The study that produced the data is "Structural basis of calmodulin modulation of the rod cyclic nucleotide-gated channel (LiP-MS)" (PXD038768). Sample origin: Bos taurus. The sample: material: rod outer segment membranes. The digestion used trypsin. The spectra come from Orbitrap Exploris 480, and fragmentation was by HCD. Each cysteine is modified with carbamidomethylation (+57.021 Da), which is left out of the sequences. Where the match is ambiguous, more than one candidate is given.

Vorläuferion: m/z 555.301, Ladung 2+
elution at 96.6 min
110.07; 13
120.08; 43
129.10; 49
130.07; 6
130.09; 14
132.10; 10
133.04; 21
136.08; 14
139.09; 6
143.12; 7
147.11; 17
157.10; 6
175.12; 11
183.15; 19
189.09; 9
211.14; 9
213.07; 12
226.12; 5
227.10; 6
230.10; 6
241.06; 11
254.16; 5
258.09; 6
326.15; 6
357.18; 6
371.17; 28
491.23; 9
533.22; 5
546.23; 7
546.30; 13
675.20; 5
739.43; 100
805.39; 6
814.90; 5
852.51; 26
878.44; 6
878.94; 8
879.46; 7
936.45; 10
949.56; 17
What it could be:
#1 CPLPRPWAL (0.95)
Modified residues: only the fixed ones; Molecular formula: C52H80N14O11S; Theoretical neutral mass: 1108.5852 Da; Explained intensity: 40%; Bond coverage: 4 of 8; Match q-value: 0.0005; Source protein: Fructose-bisphosphate aldolase (ALDOC, A0A3S5ZPB0); Location: 436-444; Stretches of unproven order: P4-A8
Peak assignments:
y6 739.43
b3 371.17
y7 852.51
a1 133.04
y8 949.56
precursor-H2O 2+ 546.30
y1 132.10
b2 258.09
a2 230.10